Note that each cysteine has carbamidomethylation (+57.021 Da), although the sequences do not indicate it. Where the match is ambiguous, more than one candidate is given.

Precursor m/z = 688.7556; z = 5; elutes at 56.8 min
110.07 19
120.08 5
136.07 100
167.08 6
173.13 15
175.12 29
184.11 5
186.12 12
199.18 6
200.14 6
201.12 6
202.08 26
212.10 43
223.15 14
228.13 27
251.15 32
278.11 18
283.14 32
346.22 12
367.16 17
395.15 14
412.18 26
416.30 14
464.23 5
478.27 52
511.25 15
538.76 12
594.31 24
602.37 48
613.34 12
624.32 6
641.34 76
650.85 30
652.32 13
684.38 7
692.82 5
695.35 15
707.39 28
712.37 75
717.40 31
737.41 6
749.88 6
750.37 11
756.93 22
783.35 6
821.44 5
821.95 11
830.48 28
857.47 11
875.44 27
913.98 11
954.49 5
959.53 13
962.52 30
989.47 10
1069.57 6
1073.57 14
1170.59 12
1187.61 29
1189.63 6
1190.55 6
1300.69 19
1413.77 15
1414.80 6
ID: HLLNYAYNSNINVPNAEVLLNNEIDWLKR
Match confidence: high
Modified residues: none | Theoretical neutral mass: 3438.7684 Da | Error: -7.8 ppm | Protein: Ubiquitin carboxyl-terminal hydrolase 9X (USP9X, Q93008) | Residues: 1381-1409 | Neutral mass: 3438.742 Da | Residues whose order the peaks leave open: H1-L2, L3-N4, N12-V13, N15-E17, L27-K28
Matched peaks: imm(Y) at 136.07, b5 at 641.34, b6 at 712.37, b4 at 478.27, y4 at 602.37, int PN at 212.10, b2 at 251.15, int PNA at 283.14, y5 at 717.40, y10++ at 650.85, y16++ at 962.52, y9 at 1187.61, y1 at 175.12, y11++ at 707.39, y6 at 830.48, b7 at 875.44, int LN at 228.13, int PNAE at 412.18, int NS at 202.08, y9++ at 594.31, y12++ at 756.93, imm(H) at 110.07, y10 at 1300.69, int NY at 278.11, int PNAEV at 511.25, y11 at 1413.77, b6-NH3 at 695.35, a2 at 223.15, y3 at 416.30, y8 at 1073.57, b11++ at 652.32, y7 at 959.53, a5 at 613.34, y9-NH3 at 1170.59, b9++ at 538.76, b3-H2O at 346.22, y15++ at 913.98, b13-NH3++ at 750.37, b8 at 989.47, a6 at 684.38, b10 at 1190.55, y3-NH3++ at 200.14, b13-H2O++ at 749.88, int PN-CO at 184.11

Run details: Organism: Homo sapiens. The proteins underwent trypsin digestion. The method of fragmentation was HCD.